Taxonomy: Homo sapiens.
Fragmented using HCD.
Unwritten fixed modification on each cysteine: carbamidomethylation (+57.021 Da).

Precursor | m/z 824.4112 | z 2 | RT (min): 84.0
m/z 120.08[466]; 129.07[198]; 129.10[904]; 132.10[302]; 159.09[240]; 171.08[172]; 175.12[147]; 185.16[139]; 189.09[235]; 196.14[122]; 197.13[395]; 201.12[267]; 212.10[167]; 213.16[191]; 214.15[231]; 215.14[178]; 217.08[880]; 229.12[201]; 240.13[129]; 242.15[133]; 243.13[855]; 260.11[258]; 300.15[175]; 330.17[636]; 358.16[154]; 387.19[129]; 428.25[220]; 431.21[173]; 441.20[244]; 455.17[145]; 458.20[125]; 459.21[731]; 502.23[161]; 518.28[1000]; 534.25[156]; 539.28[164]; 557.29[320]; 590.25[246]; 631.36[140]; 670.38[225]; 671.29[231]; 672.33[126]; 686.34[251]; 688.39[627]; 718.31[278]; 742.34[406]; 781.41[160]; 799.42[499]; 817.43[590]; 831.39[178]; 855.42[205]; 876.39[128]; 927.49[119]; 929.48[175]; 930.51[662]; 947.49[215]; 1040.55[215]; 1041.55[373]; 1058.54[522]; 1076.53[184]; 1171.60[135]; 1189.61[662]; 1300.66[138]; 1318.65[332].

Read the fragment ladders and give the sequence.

For precursor m/z 824.4112 and charge 2+: neutral mass 1646.808 Da.

y series (read from the C-terminus; start 19.018, water plus a proton):
y1 132.10: +113.08 = L/I
y? 518.28: +386.18 = a gap, left open
y? 631.36: +113.08 = L/I
y? 688.39: +57.03 = G
y? 817.43: +129.04 = E
y? 930.51: +113.08 = L/I
y? 1189.61: +259.10 = a gap that could be C(+57.02) + V, or M + Q
y? 1318.65: +129.04 = E
Going from the last y ion to the whole peptide (MH+): 329.17 = a gap, left open

b ladder as read from the N-terminus, with a proton (1.007) as the base:
b2 217.08: +216.07 = a gap that could be D + T, or E + S
b3 330.17: +113.09 = L/I
b4 459.21: +129.04 = E
b5 590.25: +131.04 = M
b6 718.31: +128.06 = Q
b7 831.39: +113.08 = L/I

So far the sequence reads [gap 216.07]LEMQLEGL[gap 386.18]L, with masses in place of the unread parts. Read L as L or I.

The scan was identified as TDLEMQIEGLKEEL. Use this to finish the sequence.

The gap of 216.07 is TD, calculated 216.075.
The gap of 386.18 is KEE, calculated 386.180.
The peptide's calculated mass is 1646.807 Da.

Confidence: high, 99%
Assigned peaks: 132.10 (y1), 189.09 (a2), 201.12 (internal-DL-CO), 214.15 (internal-QI-CO), 217.08 (b2), 229.12 (internal-DL), 242.15 (internal-QI), 243.13 (y2-H2O), 260.11 (internal-MQ), 300.15 (internal-IEG), 330.17 (b3), 358.16 (internal-DLE), 387.19 (internal-KEE), 431.21 (a4), 441.20 (b4-H2O), 459.21 (b4), 502.23 (internal-LEMQ), 518.28 (y4), 590.25 (b5), 631.36 (y5), 670.38 (y6-H2O), 688.39 (y6), 718.31 (b6), 799.42 (y7-H2O), 817.43 (y7), 831.39 (b7), 930.51 (y8), 1040.55 (y9-H2O), 1041.55 (y9-NH3), 1171.60 (y10-H2O), 1189.61 (y10), 1300.66 (y11-H2O), 1318.65 (y11)